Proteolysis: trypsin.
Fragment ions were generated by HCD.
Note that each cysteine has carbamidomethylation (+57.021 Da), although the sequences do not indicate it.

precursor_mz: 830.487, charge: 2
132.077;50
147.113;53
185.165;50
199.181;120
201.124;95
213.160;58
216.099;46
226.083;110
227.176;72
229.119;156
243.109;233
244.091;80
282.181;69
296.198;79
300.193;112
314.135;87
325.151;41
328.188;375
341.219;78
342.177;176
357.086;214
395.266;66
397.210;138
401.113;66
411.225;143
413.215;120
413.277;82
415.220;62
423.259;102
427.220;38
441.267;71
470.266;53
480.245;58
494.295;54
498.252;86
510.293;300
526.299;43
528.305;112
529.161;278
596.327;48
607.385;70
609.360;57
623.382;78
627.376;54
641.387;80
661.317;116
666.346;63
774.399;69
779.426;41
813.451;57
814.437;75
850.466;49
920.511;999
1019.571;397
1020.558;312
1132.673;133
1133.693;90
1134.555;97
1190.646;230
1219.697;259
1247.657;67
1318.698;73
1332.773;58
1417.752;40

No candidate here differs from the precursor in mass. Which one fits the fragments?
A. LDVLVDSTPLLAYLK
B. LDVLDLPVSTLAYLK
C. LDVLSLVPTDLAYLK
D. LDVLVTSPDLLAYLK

Candidate C: LDVLSLVPTDLAYLK. How many b and y ions does each candidate match? 9 for A, 9 for B, 15 for C and 12 for D.

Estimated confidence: 0.99
Annotation: 147.113 (y1); 185.165 (int(VL-CO)); 201.124 (a2); 213.160 (int(VL)); 229.119 (b2); 300.193 (a3); 314.135 (int(PTD)); 328.188 (b3); 413.277 (a4); 415.220 (int(DVLS)); 423.259 (y3); 427.220 (int(PTDL)); 441.267 (b4); 494.295 (y4); 510.293 (y9++); 528.305 (b5); 607.385 (y5); 623.382 (b6-H2O); 641.387 (b6); 661.317 (int(PTDLAY)); 920.511 (y8); 1019.571 (y9); 1132.673 (y10); 1219.697 (y11); 1332.773 (y12)